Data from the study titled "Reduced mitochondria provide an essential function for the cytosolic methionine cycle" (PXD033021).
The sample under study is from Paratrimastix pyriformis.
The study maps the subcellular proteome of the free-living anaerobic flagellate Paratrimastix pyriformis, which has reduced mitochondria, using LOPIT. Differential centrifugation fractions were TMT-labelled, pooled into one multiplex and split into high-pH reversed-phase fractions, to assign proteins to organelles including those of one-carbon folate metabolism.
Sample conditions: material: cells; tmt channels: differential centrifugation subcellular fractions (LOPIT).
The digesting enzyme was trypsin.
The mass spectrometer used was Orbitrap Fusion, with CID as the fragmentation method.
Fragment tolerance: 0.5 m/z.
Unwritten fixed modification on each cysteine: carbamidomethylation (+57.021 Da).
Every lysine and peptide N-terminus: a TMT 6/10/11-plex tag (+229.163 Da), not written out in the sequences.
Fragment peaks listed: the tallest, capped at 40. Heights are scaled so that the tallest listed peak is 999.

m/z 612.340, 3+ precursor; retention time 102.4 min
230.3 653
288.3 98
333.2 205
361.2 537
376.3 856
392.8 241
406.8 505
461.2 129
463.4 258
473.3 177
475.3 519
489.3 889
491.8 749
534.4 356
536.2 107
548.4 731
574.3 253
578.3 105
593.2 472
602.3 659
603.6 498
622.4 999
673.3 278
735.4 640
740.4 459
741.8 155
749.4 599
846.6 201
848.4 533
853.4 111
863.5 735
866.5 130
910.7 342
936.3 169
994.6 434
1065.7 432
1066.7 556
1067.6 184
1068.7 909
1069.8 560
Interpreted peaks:
y1 +K: 376.3
y2 +C: 536.2
y3 +G: 593.2
y4 +F: 740.4
y5 +L: 853.4
y6 +G: 910.7
b4: 578.3
b6 2+ +PH: 406.8
b7 2+ +L: 463.4
b8 2+ +G: 491.8
b9 2+ +L: 548.4
Proposed peptides:
1. SFGGPHLGLFGCK | confident
PTMs: only the fixed ones
Chemical formula: C79[13C]8H133N19[15N]2O20S
Monoisotopic mass: 1833.9966 Da
Explained intensity: 27%
Bonds covered: 8 of 12
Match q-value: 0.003
Measured neutral mass: 1833.998 Da
Cleavage: one end was not made by the enzyme
Residues the ladder does not order: S1-G4, P5-H6